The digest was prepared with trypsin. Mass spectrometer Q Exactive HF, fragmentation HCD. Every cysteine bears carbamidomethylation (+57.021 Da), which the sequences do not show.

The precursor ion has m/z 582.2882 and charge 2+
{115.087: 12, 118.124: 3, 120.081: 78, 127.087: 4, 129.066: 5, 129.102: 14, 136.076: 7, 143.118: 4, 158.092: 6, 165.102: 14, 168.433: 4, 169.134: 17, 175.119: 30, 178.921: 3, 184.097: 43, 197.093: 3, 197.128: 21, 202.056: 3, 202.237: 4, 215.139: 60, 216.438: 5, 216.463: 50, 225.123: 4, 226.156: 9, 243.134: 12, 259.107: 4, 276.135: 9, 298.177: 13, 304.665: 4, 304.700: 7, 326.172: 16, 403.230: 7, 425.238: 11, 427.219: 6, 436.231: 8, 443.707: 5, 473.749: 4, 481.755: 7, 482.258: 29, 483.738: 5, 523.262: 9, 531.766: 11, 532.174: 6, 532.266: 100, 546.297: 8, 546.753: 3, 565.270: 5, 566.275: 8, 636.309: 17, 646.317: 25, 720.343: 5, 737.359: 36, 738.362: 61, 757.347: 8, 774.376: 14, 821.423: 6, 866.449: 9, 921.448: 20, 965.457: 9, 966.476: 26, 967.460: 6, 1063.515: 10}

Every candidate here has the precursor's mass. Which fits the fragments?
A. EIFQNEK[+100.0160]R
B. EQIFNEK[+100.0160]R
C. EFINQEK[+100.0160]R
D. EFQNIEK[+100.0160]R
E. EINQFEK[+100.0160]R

Answer: A

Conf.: 99%
Peak assignments: y3 = 532.266 | imm F = 120.081 | a2 = 215.139 | y1 = 175.119 | y4 = 646.317 | y6 = 921.448 | y5 = 774.376 | b2 = 243.134 | y5-NH3 = 757.347 | y2 = 403.230 | y1-NH3 = 158.092 | b2-H2O = 225.123